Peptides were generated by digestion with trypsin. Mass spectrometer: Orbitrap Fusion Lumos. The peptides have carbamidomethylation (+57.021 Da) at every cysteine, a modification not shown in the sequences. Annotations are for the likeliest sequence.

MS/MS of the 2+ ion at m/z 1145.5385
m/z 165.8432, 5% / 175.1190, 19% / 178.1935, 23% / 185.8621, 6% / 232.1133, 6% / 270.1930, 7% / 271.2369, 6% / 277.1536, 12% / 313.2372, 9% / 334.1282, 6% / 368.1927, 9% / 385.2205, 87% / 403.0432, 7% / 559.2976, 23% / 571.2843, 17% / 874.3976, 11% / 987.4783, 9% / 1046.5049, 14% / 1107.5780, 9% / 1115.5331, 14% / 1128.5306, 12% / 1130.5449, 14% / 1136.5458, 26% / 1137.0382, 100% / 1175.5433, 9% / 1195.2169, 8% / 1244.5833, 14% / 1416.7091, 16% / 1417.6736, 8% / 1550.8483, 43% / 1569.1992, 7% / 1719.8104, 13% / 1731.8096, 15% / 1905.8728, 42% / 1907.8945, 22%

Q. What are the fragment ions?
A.
m/z 175.1190: y1 +R
m/z 559.2976: y4 +QQQ
m/z 1046.5049: y8
m/z 1175.5433: y9 +E
m/z 1416.7091: y11 +LQ
m/z 1719.8104: y14 +SSE
m/z 1905.8728: y16 +GE
m/z 270.1930: b2 +RL
m/z 385.2205: b3 +D
m/z 571.2843: b5 +GE
m/z 874.3976: b8 +SSE
m/z 987.4783: b9 +L
m/z 1115.5331: b10 +Q
m/z 1244.5833: b11 +E
m/z 1731.8096: b15
m/z 368.1927: b3-NH3
m/z 1136.5458: precursor-H2O(2+)
m/z 1137.0382: precursor-NH3(2+)

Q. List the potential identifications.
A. RLDGESSELQEQMVEQQQR
Conf.: 0.99

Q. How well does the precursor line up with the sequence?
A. Against the calculated m/z of 1145.5400, the error is -1.3 ppm.